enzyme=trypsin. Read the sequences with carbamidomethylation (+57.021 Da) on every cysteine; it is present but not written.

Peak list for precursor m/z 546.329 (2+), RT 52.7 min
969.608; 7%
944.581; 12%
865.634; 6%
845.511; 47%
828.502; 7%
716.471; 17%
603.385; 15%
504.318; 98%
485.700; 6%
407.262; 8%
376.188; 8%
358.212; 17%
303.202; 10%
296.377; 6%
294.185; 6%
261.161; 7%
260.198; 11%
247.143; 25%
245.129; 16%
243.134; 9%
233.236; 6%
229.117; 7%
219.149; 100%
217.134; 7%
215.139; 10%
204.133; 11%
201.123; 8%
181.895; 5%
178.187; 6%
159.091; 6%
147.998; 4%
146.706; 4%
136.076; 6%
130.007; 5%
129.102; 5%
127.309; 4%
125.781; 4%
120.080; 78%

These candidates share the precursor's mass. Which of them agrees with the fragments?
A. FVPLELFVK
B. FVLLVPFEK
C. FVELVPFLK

Pick C, FVELVPFLK.

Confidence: almost certain
Fragment ions: 260.198 = y2; 407.262 = y3; 504.318 = y4; 603.385 = y5; 716.471 = y6; 845.511 = y7; 944.581 = y8; 247.143 = b2; 376.188 = b3; 129.102 = y1-H2O; 219.149 = a2; 201.123 = int. VE-CO; 215.139 = int. EL-CO; 217.134 = int. PF-CO; 229.117 = int. VE; 243.134 = int. EL; 245.129 = int. PF; 261.161 = int. FL; 358.212 = int. PFL; 120.080 = F immonium